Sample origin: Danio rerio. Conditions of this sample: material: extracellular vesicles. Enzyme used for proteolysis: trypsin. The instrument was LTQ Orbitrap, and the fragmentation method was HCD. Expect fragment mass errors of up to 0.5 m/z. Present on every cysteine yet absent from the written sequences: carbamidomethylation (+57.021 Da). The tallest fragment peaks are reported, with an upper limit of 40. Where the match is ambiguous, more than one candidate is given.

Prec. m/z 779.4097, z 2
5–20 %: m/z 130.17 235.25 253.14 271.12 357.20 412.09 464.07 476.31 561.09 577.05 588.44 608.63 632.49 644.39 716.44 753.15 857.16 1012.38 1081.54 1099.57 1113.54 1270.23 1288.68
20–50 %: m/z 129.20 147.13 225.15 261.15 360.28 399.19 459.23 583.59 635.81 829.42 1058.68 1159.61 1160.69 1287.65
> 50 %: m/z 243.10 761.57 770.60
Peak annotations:
147.13	y(1) +K
261.15	y(2) +N
360.28	y(3) +V
459.23	y(4) +V
588.44	y(5) +E
716.44	y(6) +K
829.42	y(7) +L
1058.68	y(9) +ND
1159.61	y(10) +T
1287.65	y(11) +Q
644.39	y(11)++
271.12	b(2) +(+42.01)-EV
399.19	b(3) +Q
1099.57	b(9)
253.14	b(2)-H2O
1081.54	b(9)-H2O
243.10	a(2)
770.60	precursor-H2O++
1160.69	y(10) M+1
1288.68	y(11) M+1
Rank 1: (+42.01)-EVQTNDLKEVVNK
Estimated confidence: 80%
Other possibilities: anything else (prob. 20%)